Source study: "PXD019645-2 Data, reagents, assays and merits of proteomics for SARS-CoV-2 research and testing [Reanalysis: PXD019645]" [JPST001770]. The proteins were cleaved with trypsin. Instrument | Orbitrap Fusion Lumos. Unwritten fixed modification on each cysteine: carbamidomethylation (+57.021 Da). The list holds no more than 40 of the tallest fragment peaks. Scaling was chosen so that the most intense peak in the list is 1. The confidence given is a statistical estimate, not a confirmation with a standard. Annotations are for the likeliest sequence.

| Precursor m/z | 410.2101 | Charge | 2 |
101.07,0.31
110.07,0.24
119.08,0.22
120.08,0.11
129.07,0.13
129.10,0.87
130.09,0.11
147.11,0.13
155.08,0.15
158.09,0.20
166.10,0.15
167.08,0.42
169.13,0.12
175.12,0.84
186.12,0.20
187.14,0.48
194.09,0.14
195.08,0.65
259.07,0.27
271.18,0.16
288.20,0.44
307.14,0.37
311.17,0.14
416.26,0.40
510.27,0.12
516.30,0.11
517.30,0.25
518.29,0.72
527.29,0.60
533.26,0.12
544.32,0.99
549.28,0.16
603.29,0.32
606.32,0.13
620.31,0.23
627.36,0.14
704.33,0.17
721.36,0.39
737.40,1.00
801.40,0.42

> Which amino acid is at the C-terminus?
Arginine (R).

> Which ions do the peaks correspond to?
- 175.12: y1
- 288.20: y2
- 549.28: y4
- 620.31: y5
- 129.07: b2
- 158.09: y1-NH3
- 271.18: y2-NH3
- 603.29: y5-NH3
- 101.07: a2

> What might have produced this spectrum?
AGAACTLR
How sure: near certain, 99%
Could also be: none in contention

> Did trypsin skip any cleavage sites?
It has none.